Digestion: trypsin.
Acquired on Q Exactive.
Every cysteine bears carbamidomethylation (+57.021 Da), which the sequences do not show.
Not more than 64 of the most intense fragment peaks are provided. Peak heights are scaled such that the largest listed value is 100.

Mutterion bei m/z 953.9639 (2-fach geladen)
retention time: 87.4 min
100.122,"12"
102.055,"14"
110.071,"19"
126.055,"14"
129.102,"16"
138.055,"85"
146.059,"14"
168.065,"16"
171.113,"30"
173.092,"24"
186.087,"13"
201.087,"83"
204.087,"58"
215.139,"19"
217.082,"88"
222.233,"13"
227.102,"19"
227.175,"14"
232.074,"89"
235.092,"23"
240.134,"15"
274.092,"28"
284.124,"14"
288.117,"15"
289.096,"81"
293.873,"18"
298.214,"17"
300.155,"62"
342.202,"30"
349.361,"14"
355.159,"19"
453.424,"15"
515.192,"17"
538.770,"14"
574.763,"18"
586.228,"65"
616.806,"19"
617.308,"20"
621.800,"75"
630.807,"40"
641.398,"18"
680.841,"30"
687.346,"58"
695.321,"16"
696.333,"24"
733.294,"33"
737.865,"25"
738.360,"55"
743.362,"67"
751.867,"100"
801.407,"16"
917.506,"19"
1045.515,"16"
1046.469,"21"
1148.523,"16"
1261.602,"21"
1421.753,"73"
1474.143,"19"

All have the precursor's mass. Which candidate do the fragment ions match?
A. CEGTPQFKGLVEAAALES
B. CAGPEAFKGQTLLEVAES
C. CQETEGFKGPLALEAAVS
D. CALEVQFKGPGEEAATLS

Candidate B, CAGPEAFKGQTLLEVAES.

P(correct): 99%
Peak annotations: 102.055 -> immonium E; 171.113 -> VA internal; 173.092 -> EA-CO internal; 186.087 -> GQ internal; 201.087 -> EA internal; 215.139 -> TL internal; 217.082 -> y2-H2O; 227.102 -> PE internal; 227.175 -> LL internal; 232.074 -> b2; 235.092 -> y2; 284.124 -> GPE internal; 288.117 -> y3-H2O; 289.096 -> b3; 300.155 -> EVA internal; 342.202 -> LEV internal; 355.159 -> AGPE internal; 515.192 -> b5; 586.228 -> b6; 621.800 -> b12-H2O²⁺; 630.807 -> b12²⁺; 687.346 -> b13²⁺; 733.294 -> b7; 743.362 -> b14-NH3²⁺; 751.867 -> b14²⁺; 801.407 -> b15²⁺; 1046.469 -> b10